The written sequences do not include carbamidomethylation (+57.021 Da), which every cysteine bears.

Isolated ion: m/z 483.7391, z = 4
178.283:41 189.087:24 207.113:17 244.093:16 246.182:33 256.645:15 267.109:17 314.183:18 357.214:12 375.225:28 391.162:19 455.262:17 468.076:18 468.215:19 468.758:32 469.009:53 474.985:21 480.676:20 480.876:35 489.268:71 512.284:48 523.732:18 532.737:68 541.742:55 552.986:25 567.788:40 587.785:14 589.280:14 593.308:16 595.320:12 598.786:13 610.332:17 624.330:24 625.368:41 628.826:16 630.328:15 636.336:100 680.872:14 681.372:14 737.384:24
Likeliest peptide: (+42.01)-ADKQTHETELTFDQVK
P(correct): 85%
Alternatives: n/a
Modified residues: acetylation on the N-terminus; Elemental formula: C83H130N22O31; Calculated monoisotopic mass: 1930.9272 Da; Error: +0.0 ppm; Matched intensity: 36%; Bond coverage: 5 of 15; Observed mass: 1930.927 Da
Ion assignments: [(246.182, "y2"), (489.268, "y4"), (636.336, "y5"), (737.384, "y6"), (541.742, "b9++"), (357.214, "y3-NH3"), (532.737, "b9-H2O++"), (589.280, "b10-H2O++"), (391.162, "internal FDQ")]

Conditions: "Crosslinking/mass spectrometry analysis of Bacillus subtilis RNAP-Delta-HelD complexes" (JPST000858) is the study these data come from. Sample conditions: organism: Bacillus subtilis; material: purified RNA polymerase complex; genotype: RNAP from helD and rpoE (delta) deletion strain; treatment: HelD added; extract: SEC-enriched crosslinked peptides; fraction: SEC fraction 8. enzyme=trypsin. Instrument for these spectra: Orbitrap Fusion Lumos.